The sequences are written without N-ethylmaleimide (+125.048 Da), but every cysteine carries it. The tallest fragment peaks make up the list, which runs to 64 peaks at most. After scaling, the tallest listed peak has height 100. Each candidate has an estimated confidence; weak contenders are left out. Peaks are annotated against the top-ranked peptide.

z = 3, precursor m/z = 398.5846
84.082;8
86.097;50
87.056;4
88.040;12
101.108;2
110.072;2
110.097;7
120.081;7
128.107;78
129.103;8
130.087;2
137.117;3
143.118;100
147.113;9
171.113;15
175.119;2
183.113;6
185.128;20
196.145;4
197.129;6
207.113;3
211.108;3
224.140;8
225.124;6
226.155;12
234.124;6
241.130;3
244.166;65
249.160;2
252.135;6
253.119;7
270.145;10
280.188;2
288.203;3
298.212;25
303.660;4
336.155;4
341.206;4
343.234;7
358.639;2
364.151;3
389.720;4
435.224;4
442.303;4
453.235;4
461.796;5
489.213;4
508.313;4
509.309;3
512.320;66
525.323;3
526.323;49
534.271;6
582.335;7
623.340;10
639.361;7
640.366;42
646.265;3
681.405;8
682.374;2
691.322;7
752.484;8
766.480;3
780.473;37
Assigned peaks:
147.113 y1 +K
244.166 y2 +P
343.234 y3 +V
442.303 y4 +V
766.480 y7 +PNI
461.796 y8^2 +R
512.320 y9^2 +T
171.113 b2 +GI
639.361 b6
129.103 y1-18
130.087 y1-17
226.155 y2-18
143.118 a2
197.129 internal VP
84.082 imm. K-17
86.097 imm. L/I
87.056 imm. N
101.108 imm. K
Possible peptides: {"GITRPNIVVPK": 0.99}
Formula: C54H96N16O14
Error: +2.3 ppm
Protein match: Sphingosine-1-phosphate lyase (Sply, Q9V7Y2)
Residues: 218-228
Taxon: Drosophila melanogaster
Precursor neutral mass: 1192.732 Da

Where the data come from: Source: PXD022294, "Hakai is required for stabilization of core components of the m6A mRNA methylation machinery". The sample was sourced from Drosophila melanogaster. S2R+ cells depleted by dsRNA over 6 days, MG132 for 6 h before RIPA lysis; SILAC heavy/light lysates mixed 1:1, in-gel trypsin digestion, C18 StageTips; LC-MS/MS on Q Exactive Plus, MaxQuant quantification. The sample was digested using trypsin. Tandem mass spectra were obtained on Q Exactive Plus by means of HCD fragmentation.